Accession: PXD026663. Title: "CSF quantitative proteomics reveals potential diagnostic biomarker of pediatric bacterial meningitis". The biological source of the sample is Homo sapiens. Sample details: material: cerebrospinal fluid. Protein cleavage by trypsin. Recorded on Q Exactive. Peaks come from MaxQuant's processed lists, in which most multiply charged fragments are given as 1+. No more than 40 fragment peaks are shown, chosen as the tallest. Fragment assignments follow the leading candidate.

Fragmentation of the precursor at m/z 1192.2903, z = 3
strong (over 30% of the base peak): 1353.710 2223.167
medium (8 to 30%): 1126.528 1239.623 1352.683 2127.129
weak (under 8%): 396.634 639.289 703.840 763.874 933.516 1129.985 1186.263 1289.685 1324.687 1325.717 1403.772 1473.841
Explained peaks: 933.516 [y8], 1126.528 [b10], 1239.623 [b11], 1289.685 [y11], 1352.683 [b12], 2223.167 [y20]
Proposed peptides:
  SGN(+0.98)TFRPEVHLLPPPSEELALNELVTLTC(+57.02)LAR, 0.50
  something else, 0.50
Observed mass: 3573.849 Da